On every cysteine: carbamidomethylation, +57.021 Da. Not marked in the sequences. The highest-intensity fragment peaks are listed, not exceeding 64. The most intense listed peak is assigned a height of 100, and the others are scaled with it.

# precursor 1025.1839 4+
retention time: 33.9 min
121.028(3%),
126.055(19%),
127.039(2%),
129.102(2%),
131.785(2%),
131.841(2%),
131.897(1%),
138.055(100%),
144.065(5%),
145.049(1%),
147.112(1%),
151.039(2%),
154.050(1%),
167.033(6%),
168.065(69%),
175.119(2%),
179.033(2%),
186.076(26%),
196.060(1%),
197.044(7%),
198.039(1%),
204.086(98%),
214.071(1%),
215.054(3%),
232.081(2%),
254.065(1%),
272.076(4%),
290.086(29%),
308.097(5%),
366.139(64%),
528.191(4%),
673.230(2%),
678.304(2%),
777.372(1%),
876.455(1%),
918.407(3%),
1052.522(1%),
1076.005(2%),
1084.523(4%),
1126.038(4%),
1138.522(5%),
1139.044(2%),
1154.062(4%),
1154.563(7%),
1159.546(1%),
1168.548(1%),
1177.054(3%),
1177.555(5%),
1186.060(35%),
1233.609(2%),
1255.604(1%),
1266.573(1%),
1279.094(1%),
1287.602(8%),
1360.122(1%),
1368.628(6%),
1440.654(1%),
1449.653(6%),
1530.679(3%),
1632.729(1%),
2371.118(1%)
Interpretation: YKGTAGNALM[+15.9949]DGASQLVGEN[+1929.6719]R [90%]
Modifications: oxidation on M10 and an N-glycan of composition HexNAc4Hex5NeuGc1 on N20
Precursor error: +0.4 ppm
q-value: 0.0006
From protein: Fibrinogen beta chain (Fgb, Q8K0E8)
Location: 365-385
Observed mass: 4096.706 Da
Peak assignments: 175.119 [y1 +R], 876.455 [b9], 1138.522 [b11 +M[+15.9949]D], 1266.573 [b13 +GA], 138.055 [HexNAc fragment], 144.065 [HexNAc fragment], 168.065 [HexNAc-2H2O], 186.076 [HexNAc-H2O], 204.086 [HexNAc], 290.086 [NeuGc-H2O], 308.097 [NeuGc], 366.139 [HexHexNAc], 528.191 [Hex2HexNAc], 1084.523 [Y0++], 1186.060 [Y1++], 1287.602 [Y2++], 1368.628 [Y3++], 1449.653 [Y4++], 1530.679 [Y5++], 2371.118 [Y1]

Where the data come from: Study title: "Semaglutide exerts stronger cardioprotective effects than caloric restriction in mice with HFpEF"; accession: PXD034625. Material from Mus musculus was analysed. Proteins were cut into peptides with trypsin. Dissociation method: HCD.